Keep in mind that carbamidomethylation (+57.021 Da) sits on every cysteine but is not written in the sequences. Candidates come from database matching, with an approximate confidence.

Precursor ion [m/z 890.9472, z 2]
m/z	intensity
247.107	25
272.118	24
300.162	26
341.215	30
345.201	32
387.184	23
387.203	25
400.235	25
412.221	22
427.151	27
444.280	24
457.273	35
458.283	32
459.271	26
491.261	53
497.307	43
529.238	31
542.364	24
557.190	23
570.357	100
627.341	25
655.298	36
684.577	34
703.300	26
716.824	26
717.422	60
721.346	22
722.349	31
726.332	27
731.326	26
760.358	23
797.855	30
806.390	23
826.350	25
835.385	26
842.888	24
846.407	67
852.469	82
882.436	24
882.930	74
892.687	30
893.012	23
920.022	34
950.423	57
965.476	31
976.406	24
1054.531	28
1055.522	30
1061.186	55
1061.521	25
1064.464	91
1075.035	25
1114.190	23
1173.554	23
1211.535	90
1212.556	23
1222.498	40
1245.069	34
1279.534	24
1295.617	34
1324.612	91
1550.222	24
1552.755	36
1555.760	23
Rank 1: TKNLLFNDNTECLAK
Certainty: almost certain, 99%
Intensity explained: 32%
Protein: Lactotransferrin (Ltf, P08071)
Measured neutral mass: 1779.880 Da
Ion assignments: 341.215: internal NLL, 457.273: b4, 491.261: y4, 542.364: a5, 570.357: b5, 716.824: b12-H2O(2+), 717.422: b6, 721.346: y6, 835.385: y7, 882.436: precursor-NH3(2+), 950.423: y8, 1064.464: y9, 1211.535: y10, 1324.612: y11

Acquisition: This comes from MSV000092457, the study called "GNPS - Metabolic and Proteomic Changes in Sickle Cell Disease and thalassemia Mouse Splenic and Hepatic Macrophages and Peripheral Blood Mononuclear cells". Sample from Mus musculus. The sample: material: spleen macrophages; health: beta-thalassemia; genotype: Hbbth3/+ (heterozygous beta1/beta2 globin deletion). Peptides were generated by digestion with trypsin. MS/MS acquired on timsTOF Pro 2.